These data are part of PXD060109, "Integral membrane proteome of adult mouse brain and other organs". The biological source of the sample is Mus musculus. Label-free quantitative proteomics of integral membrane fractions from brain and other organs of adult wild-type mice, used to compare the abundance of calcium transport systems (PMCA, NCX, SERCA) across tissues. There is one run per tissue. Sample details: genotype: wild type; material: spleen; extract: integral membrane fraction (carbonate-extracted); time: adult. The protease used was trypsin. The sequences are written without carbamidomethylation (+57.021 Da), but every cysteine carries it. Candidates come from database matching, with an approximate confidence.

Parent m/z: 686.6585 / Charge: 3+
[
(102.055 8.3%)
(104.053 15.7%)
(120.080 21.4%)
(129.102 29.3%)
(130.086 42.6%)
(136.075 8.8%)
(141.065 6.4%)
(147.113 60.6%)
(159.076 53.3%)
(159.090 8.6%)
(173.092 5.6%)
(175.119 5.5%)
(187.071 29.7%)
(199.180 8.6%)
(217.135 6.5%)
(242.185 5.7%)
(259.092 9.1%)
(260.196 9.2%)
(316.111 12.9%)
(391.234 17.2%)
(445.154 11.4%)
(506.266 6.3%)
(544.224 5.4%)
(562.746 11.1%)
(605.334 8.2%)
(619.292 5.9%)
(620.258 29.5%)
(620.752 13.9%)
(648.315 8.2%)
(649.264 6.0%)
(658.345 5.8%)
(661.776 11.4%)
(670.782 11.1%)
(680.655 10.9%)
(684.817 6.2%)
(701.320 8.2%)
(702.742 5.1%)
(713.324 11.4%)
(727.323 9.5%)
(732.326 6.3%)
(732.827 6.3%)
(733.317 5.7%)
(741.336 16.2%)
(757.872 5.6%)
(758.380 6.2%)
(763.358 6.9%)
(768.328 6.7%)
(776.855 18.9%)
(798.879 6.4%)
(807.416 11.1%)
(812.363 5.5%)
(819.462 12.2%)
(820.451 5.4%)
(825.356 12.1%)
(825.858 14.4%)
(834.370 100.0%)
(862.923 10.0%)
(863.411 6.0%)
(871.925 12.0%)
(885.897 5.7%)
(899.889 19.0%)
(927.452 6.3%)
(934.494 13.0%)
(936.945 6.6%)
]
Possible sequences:
1) DAEEVISQTIDTIVDMIK + a calcium ion in place of two protons (+37.947 Da) (site open) (0.90)
Protein: Collagen alpha-1(VI) chain (Col6a1, Q04857)
Protein positions: 222-239
Protein's organism: Mus musculus
Explained peaks: 147.113 -> y1, 260.196 -> y2, 391.234 -> y3, 506.266 -> y4, 605.334 -> y5, 819.462 -> y7, 757.872 -> y13(2+), 807.416 -> y14(2+), 871.925 -> y15(2+), 648.315 -> y17(3+), 187.071 -> b2, 316.111 -> b3, 445.154 -> b4, 544.224 -> b5, 129.102 -> y1-18, 130.086 -> y1-17, 242.185 -> y2-18, 862.923 -> y15-18(2+), 863.411 -> y15-17(2+), 927.452 -> y16-18(2+), 159.076 -> a2, 680.655 -> prec-18(3+), 102.055 -> imm E, 104.053 -> imm M, 758.380 -> y13(2+) M+1